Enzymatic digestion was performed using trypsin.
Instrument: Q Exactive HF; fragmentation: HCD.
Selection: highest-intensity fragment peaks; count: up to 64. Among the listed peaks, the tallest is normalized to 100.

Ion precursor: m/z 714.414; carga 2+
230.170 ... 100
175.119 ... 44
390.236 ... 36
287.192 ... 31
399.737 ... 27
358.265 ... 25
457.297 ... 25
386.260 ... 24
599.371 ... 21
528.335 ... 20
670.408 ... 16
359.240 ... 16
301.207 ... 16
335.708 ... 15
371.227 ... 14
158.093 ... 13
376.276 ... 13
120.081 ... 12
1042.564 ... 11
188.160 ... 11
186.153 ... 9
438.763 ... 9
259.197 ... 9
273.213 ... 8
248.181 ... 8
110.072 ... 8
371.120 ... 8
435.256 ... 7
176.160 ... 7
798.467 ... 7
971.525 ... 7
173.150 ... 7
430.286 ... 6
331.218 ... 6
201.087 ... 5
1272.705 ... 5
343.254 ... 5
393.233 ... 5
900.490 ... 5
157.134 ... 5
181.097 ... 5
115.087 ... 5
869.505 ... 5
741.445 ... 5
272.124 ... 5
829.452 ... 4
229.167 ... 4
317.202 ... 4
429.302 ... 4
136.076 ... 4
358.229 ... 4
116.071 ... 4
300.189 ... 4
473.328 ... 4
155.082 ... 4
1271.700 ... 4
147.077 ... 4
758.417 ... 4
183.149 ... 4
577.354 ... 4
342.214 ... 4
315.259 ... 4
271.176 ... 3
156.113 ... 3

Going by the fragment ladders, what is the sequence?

Since the precursor at m/z 714.414 has charge 2+, its neutral mass is 1426.813 Da.

y-ion ladder, read starting at the C-terminus, from H2O plus a proton (19.018):
y1 175.119: +156.101 = R
y3 359.240: +184.121 = tentatively A + L/I, order unknown
y? 758.417: +399.177 = an open gap
y? 829.452: +71.035 = A
y? 900.490: +71.038 = A
y? 971.525: +71.035 = A
y? 1042.564: +71.039 = A
Interval from the last y ion to the full peptide (MH+): 385.26 = tentatively R, or G + V, after taking off the terminal +229.16, order unknown

Take a proton (1.007) as the start and read the b series from the N-terminus:
b1 287.192: +286.185 = G with the terminal +229.16
b2 386.260: +99.068 = V
b3 457.297: +71.037 = A
b4 528.335: +71.038 = A
b5 599.371: +71.036 = A
b6 670.408: +71.037 = A
b7 741.445: +71.037 = A
b8 798.467: +57.022 = G
b9 869.505: +71.038 = A

The complement of y 359.240 lies 200.08 from b 869.505: tentatively A + E, order unknown

Sequence with mass gaps: [+229.1629]-GVAAAAAGA(200.08 Da)(184.121 Da)R.

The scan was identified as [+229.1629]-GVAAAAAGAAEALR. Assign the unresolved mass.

200.08: AE, 200.080 by calculation
184.121: AL, 184.121 by calculation
The whole peptide comes to 1426.810 Da, against 1426.813 measured.

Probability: 99%
Explained peaks: 175.119 -> y1 | 359.240 -> y3 | 758.417 -> y8 | 829.452 -> y9 | 900.490 -> y10 | 971.525 -> y11 | 1042.564 -> y12 | 287.192 -> b1 | 386.260 -> b2 | 457.297 -> b3 | 528.335 -> b4 | 599.371 -> b5 | 670.408 -> b6 | 741.445 -> b7 | 798.467 -> b8 | 869.505 -> b9 | 158.093 -> y1-17 | 271.176 -> y2-17 | 342.214 -> y3-17 | 259.197 -> a1 | 358.265 -> a2 | 429.302 -> a3 | 201.087 -> internal AE | 272.124 -> internal AAE | 230.170 -> tag ion